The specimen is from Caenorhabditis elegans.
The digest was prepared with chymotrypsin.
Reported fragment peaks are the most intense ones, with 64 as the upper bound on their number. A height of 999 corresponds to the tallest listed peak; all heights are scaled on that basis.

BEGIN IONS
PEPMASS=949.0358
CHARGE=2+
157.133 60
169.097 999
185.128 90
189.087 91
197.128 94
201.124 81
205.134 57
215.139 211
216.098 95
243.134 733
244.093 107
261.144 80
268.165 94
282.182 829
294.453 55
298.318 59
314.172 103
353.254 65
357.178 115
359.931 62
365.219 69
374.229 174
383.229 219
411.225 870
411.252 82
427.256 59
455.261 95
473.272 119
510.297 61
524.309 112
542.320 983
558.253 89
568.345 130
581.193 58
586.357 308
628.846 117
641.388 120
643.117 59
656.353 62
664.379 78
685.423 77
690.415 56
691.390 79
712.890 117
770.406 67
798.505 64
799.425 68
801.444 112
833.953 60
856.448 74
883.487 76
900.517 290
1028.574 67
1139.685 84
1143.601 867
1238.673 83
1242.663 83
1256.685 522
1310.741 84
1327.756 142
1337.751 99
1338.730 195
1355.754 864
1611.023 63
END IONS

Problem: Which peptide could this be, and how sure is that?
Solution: SEKKISQVQDIVPALEL, confident, 99%

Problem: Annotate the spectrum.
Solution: internal-AL-28 157.133, internal-PA 169.097, internal-AL 185.128, a2 189.087, internal-VP 197.128, internal-IS 201.124, internal-SQ 216.098, y2-18 243.134, internal-QD 244.093, y2 261.144, internal-VPA 268.165, internal-PAL 282.182, internal-ALE 314.172, internal-QDI 357.178, y3 374.229, internal-PALE 411.225, y4-18 427.256, b4-18 455.261, b4 473.272, y5-18 524.309, y5 542.320, b5-18 568.345, b5 586.357, b11^2+ 628.846, y6 641.388, b7 801.444, b16^2+ 883.487, b8 900.517, b9 1028.574, b10 1143.601, b11-18 1238.673, b11 1256.685, a12 1327.756, b12-18 1337.751, b12-17 1338.730, b12 1355.754

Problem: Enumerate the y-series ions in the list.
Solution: y2, y3, y5 and y6.

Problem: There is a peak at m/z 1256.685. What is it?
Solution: The annotation at m/z 1256.685 is b11, which stands for the first 11 residues (SEKKISQVQDI), charge 1+.